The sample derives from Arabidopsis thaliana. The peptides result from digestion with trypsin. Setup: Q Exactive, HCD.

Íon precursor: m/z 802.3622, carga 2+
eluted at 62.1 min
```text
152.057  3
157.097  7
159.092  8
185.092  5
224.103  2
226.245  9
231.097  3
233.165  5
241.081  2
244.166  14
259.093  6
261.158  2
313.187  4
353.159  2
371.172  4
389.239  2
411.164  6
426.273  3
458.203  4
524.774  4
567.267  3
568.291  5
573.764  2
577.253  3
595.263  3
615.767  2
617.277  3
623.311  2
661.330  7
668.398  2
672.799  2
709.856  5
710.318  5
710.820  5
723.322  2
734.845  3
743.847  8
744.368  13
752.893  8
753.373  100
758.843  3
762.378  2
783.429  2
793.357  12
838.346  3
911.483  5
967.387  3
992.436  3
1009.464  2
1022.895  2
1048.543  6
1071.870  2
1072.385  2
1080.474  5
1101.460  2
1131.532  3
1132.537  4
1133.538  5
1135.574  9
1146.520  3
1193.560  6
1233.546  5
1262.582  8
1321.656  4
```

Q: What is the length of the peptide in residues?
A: Peptide length = 13 residues.

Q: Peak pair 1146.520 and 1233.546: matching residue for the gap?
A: Taking the difference yields 87.026, in agreement with serine (S), residue mass 87.032.

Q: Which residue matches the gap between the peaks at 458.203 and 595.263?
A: The spacing comes out at 137.060. That corresponds to histidine (H), residue mass 137.059.

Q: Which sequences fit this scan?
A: SPWSHQDELIS(+79.97)PK
Estimated confidence: 99%
Alternative assignments: none close

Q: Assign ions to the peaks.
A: 157.097 a2, 159.092 immonium W, 185.092 b2, 244.166 y2, 313.187 y3-H3PO4, 353.159 b3-H2O, 371.172 b3, 411.164 y3, 426.273 y4-H3PO4, 458.203 b4, 524.774 y9-H3PO4^2, 567.267 a5, 568.291 y10-H3PO4^2, 573.764 y9^2, 577.253 b5-H2O, 595.263 b5, 617.277 y10^2, 661.330 y11-H3PO4^2, 668.398 y6-H3PO4, 709.856 y12-H3PO4^2, 710.318 y11^2, 710.820 y11^2 isotope, 723.322 b6, 753.373 parent-H3PO4^2, 758.843 y12^2, 783.429 y7-H3PO4, 793.357 parent-H2O^2, 838.346 b7, 911.483 y8-H3PO4, 967.387 b8, 992.436 y8-NH3, 1009.464 y8, 1048.543 y9-H3PO4, 1080.474 b9, 1135.574 y10-H3PO4, 1146.520 y9, 1193.560 b10, 1233.546 y10, 1262.582 b11-H3PO4, 1321.656 y11-H3PO4

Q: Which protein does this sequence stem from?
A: Zinc finger CCCH domain-containing protein 46 (At3g51950, Q9SV09), residues 69 to 81 (other genes whose proteins hold it: 2).

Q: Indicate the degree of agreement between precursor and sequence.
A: Theory gives m/z 802.3612; the error is then +1.2 ppm.